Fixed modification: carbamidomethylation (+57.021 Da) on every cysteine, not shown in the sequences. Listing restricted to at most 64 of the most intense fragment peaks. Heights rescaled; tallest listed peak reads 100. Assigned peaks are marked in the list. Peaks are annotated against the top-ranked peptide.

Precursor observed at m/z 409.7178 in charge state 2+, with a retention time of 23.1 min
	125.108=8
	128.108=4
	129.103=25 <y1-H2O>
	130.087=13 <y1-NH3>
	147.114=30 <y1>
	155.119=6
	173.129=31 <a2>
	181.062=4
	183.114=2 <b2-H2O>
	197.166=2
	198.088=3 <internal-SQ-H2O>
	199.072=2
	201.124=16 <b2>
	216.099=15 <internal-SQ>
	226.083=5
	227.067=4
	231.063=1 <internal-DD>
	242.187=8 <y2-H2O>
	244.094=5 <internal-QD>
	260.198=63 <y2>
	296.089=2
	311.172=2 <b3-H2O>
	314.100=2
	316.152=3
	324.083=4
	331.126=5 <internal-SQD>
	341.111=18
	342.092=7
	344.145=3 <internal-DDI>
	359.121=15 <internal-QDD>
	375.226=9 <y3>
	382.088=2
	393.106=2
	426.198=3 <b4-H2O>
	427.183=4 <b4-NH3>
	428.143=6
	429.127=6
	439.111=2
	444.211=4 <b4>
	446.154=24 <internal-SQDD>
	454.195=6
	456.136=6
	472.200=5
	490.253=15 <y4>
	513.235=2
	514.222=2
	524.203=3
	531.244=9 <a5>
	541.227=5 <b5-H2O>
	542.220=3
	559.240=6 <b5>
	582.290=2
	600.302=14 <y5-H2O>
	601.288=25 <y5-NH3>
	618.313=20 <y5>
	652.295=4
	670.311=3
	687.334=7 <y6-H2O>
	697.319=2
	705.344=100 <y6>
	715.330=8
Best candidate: LSQDDIK
Certainty: firm
Competing matches: none found
Modified residues: none
Monoisotopic mass: 817.4181 Da
Matched intensity: 78%
Backbone bonds with an ion: 6 of 6
Neutral mass: 817.421 Da
Order not fixed by the main ion series: none

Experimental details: Taxon: Homo sapiens. Digestion was done with trypsin. Fragmented by HCD.